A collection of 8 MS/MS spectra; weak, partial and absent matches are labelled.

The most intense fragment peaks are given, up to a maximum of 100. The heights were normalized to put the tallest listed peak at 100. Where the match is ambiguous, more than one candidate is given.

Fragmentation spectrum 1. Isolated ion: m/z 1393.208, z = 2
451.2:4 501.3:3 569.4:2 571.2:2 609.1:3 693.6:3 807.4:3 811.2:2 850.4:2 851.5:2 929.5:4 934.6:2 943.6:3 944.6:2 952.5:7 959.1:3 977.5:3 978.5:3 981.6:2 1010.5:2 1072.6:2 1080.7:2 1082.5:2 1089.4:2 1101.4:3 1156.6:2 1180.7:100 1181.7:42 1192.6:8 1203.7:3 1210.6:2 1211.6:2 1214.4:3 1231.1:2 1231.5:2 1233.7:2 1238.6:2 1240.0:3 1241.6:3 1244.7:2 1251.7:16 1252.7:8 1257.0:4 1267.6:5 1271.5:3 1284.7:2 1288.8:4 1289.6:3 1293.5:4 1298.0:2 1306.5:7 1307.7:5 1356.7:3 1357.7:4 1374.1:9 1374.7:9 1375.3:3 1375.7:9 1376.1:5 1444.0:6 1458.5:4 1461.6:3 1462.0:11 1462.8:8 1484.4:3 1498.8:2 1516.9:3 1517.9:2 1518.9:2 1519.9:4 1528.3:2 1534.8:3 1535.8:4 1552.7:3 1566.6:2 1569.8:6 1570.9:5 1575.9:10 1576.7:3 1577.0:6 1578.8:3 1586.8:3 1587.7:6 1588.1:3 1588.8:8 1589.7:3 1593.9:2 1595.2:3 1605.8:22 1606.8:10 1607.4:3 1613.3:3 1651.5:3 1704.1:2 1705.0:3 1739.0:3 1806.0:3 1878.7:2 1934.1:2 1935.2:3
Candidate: YLSSVSSQETQGGPLAPMTGTIEK[+304.2054]
Reliability: high
Interpreted peaks: 1180.7 = y8 | 1181.7 = y8+i | 1605.8 = b16 | 1251.7 = y9 | 1462.0 = y11 | 1606.8 = b16+i | 1575.9 = y13 | 1462.8 = y11+i | 1192.6 = b11-H2O | 1252.7 = y9+i | 1588.8 = b16-NH3 | 952.5 = y6 | 1306.5 = b13-H2O | 1587.7 = b16-H2O | 1267.6 = b12 | 1535.8 = b15+i | 1534.8 = b15 | 1589.7 = b16-NH3+i | 851.5 = y5 | 1082.5 = b10 | 1233.7 = y9-H2O | 1210.6 = b11 | 934.6 = y6-H2O

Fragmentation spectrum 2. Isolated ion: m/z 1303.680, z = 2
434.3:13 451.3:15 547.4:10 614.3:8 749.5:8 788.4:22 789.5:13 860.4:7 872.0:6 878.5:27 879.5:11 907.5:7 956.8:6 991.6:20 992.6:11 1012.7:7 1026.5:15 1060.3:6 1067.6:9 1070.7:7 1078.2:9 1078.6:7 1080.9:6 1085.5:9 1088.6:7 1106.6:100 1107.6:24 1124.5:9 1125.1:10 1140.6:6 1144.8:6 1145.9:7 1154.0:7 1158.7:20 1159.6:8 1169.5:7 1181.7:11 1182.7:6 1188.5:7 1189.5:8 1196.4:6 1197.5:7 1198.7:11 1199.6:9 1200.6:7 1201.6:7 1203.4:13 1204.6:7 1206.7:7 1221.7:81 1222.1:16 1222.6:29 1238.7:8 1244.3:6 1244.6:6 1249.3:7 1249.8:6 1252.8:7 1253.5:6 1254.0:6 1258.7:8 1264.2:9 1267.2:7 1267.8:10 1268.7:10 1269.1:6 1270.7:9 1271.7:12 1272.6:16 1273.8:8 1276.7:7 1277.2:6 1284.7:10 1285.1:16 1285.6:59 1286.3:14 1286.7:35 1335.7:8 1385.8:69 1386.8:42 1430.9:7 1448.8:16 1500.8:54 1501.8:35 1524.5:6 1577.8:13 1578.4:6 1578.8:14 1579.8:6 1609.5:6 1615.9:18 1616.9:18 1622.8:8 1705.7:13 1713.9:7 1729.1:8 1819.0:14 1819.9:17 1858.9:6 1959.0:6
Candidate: [+304.2054]-ELTTEIDN[+0.9840]NIEQISSYK[+304.2054]
Reliability: fairly high
Interpreted peaks: 1106.6 = b7 | 1221.7 = b8 | 1385.8 = y9 | 1500.8 = y10 | 1386.8 = y9+i | 1501.8 = y10+i | 878.5 = b5 | 1107.6 = b7+i | 788.4 = y4 | 991.6 = b6 | 1158.7 = y7 | 1616.9 = y11+i | 1615.9 = y11 | 1819.9 = b13+i | 1448.8 = b10 | 451.3 = y1 | 1819.0 = b13 | 1705.7 = b12 | 789.5 = y4+i | 1577.8 = b11 | 434.3 = b1 | 1271.7 = y8 | 992.6 = b6+i | 879.5 = b5+i | 547.4 = b2 | 1078.2 = y16-H2O²⁺ | 1159.6 = y7+i | 614.3 = y2 | 749.5 = b4 | 1335.7 = b9 | 1078.6 = a7 | 1088.6 = b7-H2O | 1012.7 = y6-NH3 | 860.4 = b5-H2O | 1430.9 = b10-H2O | 1140.6 = y7-H2O | 1959.0 = y14

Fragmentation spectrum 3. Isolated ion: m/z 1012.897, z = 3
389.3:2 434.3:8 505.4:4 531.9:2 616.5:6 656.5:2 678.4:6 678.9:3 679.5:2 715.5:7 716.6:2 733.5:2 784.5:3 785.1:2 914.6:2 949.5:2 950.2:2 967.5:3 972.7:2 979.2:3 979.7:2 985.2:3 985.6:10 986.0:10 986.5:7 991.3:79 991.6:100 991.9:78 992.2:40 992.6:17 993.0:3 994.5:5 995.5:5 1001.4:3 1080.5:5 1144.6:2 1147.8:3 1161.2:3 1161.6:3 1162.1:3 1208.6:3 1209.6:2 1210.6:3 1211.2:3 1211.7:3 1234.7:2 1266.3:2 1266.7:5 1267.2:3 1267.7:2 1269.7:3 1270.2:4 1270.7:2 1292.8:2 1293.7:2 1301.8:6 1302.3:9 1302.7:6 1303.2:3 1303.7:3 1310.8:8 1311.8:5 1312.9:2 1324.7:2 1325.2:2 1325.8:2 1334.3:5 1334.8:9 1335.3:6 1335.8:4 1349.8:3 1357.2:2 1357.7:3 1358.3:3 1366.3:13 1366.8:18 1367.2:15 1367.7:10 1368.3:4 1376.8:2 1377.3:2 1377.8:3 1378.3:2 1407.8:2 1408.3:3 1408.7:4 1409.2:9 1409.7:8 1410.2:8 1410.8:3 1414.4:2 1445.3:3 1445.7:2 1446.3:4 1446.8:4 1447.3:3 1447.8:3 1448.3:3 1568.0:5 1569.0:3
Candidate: [+304.2054]-EAGGNM[+15.9949]SIQFLGTVYK[+304.2054]VNILTR with an M+1 precursor
Reliability: medium
Runners-up: [+304.2054]-EAGGNM[+15.9949]SIQ[+0.9840]FLGTVYK[+304.2054]VNILTR (very low)
Interpreted peaks for the leading candidate: 1409.7 = y9 | 1310.8 = y8 | 434.3 = b1 | 715.5 = y6 | 616.5 = y5 | 1301.8 = y21²⁺ | 1311.8 = y8+i | 1080.5 = b8 | 1568.0 = y11 | 505.4 = b2 | 1208.6 = b9 | 784.5 = y11²⁺ | 1569.0 = y11+i | 1147.8 = y7 | 1161.2 = b16²⁺ | 967.5 = b7 | 1266.3 = y20²⁺ | 389.3 = y3 | 733.5 = b5 | 716.6 = y6+i | 1209.6 = b9+i | 949.5 = b7-H2O

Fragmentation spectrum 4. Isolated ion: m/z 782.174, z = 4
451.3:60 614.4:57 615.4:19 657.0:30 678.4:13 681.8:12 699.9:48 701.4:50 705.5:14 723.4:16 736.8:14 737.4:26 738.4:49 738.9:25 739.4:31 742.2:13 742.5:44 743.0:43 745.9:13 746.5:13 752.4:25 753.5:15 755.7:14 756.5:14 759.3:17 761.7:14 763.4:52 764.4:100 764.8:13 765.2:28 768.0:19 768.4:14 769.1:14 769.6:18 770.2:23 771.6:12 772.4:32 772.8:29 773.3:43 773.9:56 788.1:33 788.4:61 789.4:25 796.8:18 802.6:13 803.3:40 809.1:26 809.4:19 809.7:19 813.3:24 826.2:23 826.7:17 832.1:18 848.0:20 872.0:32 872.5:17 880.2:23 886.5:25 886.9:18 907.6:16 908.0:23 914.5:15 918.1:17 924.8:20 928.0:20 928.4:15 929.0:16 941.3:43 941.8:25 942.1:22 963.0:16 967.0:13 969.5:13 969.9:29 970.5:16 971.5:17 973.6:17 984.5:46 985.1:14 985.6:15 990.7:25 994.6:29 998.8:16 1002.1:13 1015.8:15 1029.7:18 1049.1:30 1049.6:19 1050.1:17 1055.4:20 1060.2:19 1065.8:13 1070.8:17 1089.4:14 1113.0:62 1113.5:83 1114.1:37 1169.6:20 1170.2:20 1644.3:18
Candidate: [+304.2054]-SK[+304.2054]ELTTEIDN[+0.9840]NIEQISSYK[+304.2054]
Reliability: low
Runners-up: [+304.2054]-SK[+304.2054]ELTTEIDNN[+0.9840]IEQISSYK[+304.2054] (very low)
Interpreted peaks for the leading candidate: 1113.5 = b14²⁺ | 788.4 = y4 | 451.3 = y1 | 614.4 = y2 | 701.4 = y3 | 699.9 = b7²⁺ | 984.5 = b12²⁺ | 1049.1 = b13²⁺ | 789.4 = y4+i | 928.0 = b11²⁺ | 1169.6 = b15²⁺ | 615.4 = y2+i

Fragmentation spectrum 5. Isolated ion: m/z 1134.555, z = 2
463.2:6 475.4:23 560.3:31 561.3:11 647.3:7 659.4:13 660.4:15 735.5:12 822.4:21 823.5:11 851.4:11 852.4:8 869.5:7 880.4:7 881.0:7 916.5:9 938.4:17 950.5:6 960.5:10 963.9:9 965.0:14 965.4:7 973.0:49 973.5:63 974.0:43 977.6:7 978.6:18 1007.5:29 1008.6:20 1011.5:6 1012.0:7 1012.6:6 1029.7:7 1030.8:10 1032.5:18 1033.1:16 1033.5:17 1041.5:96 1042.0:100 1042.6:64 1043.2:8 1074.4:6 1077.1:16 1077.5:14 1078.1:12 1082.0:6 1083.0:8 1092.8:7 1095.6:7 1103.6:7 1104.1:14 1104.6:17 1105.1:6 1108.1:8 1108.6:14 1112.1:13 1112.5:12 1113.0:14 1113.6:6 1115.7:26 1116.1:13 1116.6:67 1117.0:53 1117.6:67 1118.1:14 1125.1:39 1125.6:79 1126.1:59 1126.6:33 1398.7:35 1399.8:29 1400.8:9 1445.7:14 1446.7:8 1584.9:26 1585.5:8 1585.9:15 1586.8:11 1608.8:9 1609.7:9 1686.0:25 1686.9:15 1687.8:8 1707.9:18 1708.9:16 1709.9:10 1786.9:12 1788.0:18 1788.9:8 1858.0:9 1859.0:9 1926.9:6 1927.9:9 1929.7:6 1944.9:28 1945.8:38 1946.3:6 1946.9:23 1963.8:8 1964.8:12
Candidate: [+304.2054]-NAHSATTWSGQYVGGAEAR with an M+1 precursor
Reliability: very low
Runners-up: [+304.2054]-N[+0.9840]AHSATTWSGQYVGGAEAR (very low)
Interpreted peaks for the leading candidate: 1125.1 = precursor-H2O²⁺ | 560.3 = y6 | 1007.5 = y10 | 822.4 = y8 | 1008.6 = y10+i | 1707.9 = b13 | 1708.9 = b13+i | 1077.5 = y11-NH3 | 1445.7 = b11 | 659.4 = y7 | 823.5 = y8+i | 561.3 = y6+i | 1609.7 = b12+i | 1608.8 = b12 | 1446.7 = b11+i | 880.4 = y17-H2O²⁺ | 869.5 = b6-NH3 | 950.5 = y9 | 1011.5 = b17²⁺

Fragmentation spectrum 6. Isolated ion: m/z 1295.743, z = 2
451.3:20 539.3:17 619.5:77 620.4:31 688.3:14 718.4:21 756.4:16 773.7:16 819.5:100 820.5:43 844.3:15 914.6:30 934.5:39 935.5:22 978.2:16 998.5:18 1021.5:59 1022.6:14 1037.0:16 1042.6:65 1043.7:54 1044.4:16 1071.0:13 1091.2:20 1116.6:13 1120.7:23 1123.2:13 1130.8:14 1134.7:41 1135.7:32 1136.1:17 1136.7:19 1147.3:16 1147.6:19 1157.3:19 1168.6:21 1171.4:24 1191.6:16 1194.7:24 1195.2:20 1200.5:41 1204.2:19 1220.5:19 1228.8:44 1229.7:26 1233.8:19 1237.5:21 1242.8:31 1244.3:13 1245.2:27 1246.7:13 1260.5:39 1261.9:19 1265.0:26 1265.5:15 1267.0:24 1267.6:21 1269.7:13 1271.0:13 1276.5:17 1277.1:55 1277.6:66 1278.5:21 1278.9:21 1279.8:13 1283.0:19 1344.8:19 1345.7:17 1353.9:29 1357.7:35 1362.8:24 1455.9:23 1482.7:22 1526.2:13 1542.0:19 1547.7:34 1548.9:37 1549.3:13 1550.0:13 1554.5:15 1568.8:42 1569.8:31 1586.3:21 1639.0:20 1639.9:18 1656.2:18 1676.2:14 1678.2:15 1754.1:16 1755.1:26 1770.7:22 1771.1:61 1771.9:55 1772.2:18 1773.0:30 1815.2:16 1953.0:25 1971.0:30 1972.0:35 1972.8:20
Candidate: [+304.2054]-SPAQILQWQVLSN[+0.9840]TVPAK[+304.2054] with an M+1 precursor
Reliability: medium
Runners-up: [+304.2054]-SPAQILQWQ[+0.9840]VLSN[+0.9840]TVPAK[+304.2054] (very low)
Interpreted peaks for the leading candidate: 819.5 = y5 | 619.5 = y3 | 1042.6 = b7 | 1771.1 = b13 | 1021.5 = y7 | 1771.9 = b13+i | 1043.7 = b7+i | 1228.8 = b8 | 820.5 = y5+i | 1568.8 = b11 | 1134.7 = y8 | 934.5 = y6 | 1548.9 = y11+i | 1972.0 = b15+i | 1547.7 = y11 | 1135.7 = y8+i | 620.4 = y3+i | 1569.8 = b11+i | 1971.0 = b15 | 914.6 = b6 | 1229.7 = b8+i | 1953.0 = b15-H2O | 1455.9 = b10 | 935.5 = y6+i | 718.4 = y4 | 451.3 = y1 | 1233.8 = y9 | 1344.8 = y10-NH3 | 1345.7 = y10-NH3+i | 1022.6 = y7+i | 1676.2 = y12 | 688.3 = b4 | 1116.6 = y8-H2O

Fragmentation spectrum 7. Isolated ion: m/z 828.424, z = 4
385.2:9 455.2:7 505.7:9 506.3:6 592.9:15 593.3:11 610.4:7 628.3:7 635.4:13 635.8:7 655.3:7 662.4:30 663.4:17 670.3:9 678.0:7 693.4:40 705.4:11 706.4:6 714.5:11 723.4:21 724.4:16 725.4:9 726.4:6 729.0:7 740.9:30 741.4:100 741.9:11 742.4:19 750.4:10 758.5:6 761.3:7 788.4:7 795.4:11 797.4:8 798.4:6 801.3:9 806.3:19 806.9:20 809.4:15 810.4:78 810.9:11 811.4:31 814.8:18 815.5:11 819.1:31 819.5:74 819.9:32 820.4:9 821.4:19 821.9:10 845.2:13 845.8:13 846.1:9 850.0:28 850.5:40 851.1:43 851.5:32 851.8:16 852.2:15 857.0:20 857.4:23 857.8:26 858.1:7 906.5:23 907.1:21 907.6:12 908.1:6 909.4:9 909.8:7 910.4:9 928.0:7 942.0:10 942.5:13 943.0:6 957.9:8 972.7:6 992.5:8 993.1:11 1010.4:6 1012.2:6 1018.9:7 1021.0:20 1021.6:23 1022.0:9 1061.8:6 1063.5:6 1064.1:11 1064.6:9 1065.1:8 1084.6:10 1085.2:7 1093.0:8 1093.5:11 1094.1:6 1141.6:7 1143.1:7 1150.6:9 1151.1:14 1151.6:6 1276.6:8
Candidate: [+304.2054]-YDSAPATDGSGTALGWTVAWK[+304.2054]NNYR with an M+1 precursor
Reliability: medium
Runners-up: [+304.2054]-YDSAPATDGSGTALGWTVAWK[+304.2054]N[+0.9840]NYR (very low)
Interpreted peaks for the leading candidate: 741.4 = b4 | 850.0 = y11²⁺ | 906.5 = y12²⁺ | 1021.0 = y15²⁺ | 806.3 = b14²⁺ | 592.9 = y6²⁺ | 714.5 = b12²⁺ | 1093.5 = y17²⁺ | 942.0 = y13²⁺ | 1064.6 = y16²⁺ | 670.3 = b3 | 1150.6 = y18²⁺ | 909.4 = b6 | 801.3 = y19³⁺ | 678.0 = y8²⁺ | 928.0 = b16²⁺ | 1010.4 = b7 | 1063.5 = b19²⁺

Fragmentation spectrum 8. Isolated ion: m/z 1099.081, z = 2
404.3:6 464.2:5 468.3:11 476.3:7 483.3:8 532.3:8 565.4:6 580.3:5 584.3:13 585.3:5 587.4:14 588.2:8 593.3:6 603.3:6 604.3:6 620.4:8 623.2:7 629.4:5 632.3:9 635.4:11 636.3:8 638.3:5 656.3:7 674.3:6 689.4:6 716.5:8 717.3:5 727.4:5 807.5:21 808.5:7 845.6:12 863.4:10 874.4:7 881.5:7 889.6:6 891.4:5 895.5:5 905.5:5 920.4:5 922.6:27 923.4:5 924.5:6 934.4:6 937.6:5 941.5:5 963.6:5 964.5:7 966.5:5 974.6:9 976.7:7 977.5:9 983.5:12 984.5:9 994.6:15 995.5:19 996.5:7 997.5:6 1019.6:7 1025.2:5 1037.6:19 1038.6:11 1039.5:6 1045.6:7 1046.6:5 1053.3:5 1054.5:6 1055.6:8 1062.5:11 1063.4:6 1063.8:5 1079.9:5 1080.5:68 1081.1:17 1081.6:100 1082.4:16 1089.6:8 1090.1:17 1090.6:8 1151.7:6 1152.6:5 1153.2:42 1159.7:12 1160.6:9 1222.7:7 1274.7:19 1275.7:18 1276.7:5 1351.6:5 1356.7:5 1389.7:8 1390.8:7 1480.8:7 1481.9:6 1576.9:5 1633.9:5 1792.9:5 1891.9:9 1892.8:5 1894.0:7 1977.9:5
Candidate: [+304.2054]-VQALEEANN[+0.9840]DLENK[+304.2054] with an M+1 precursor
Reliability: fairly high
Interpreted peaks: 922.6 = y5 | 807.5 = y4 | 1037.6 = y6 | 1274.7 = b9 | 1275.7 = b9+i | 1159.7 = b8 | 845.6 = b5 | 1038.6 = y6+i | 974.6 = b6 | 1160.6 = b8+i | 532.3 = b2 | 1389.7 = b10 | 716.5 = b4 | 1045.6 = b7 | 1222.7 = y8 | 1390.8 = b10+i | 808.5 = y4+i | 1480.8 = y10 | 1019.6 = y6-H2O | 1481.9 = y10+i | 565.4 = y2 | 1151.7 = y7 | 404.3 = b1 | 1792.9 = y13 | 1046.6 = b7+i | 1576.9 = y11-NH3 | 905.5 = y5-NH3 | 923.4 = y5+i | 1152.6 = y7+i

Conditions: The sample originates from Homo sapiens. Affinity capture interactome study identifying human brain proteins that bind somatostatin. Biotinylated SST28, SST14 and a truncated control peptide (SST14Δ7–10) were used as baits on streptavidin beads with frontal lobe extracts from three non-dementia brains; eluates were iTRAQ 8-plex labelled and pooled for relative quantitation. Sample details: material: brain frontal lobe extract; clinical group: non-dementia postmortem; extract: streptavidin affinity capture eluate with biotinylated somatostatin peptide baits; mixed baits: SST28, SST14, SST14Δ7–10 control. The proteins underwent trypsin digestion. Acquired on Orbitrap Fusion ETD with CID. Fragments were measured at unit resolution, so match them within 0.5 m/z.